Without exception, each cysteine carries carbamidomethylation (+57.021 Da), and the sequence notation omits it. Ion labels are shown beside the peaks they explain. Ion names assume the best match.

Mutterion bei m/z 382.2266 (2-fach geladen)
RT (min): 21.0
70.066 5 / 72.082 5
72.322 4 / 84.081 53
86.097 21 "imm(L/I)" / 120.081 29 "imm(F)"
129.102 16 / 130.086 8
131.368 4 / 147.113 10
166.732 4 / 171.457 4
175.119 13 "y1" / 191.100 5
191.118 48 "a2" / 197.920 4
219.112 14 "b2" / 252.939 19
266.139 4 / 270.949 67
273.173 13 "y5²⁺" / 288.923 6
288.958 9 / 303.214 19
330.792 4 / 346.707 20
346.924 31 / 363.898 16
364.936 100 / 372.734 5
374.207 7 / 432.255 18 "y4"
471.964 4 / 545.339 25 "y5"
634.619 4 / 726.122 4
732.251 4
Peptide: FALGLSR
Match confidence: probable
Mods: none
Monoisotopic mass: 762.4388 Da
Precursor error: -0.2 ppm
Share of listed intensity explained: 29%
Bond coverage: 3 of 6
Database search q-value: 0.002
Protein match: FMN/FAD-binding oxidoreductase (BATR1942_03215, A0ABM5LV28)
Organism: Bacillus atrophaeus
Observed mass: 762.439 Da
Order taken from the database: F1-A2, G4-S6

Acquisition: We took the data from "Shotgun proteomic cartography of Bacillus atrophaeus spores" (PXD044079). The sample material stems from Bacillus atrophaeus ATCC 9372. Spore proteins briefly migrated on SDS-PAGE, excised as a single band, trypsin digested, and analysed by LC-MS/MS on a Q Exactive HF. Recorded for this sample: strain: ATCC 9372; material: spores; extract: SDS-PAGE single band, trypsin digest. Proteins were digested with trypsin. The mass spectrometer was Q Exactive HF.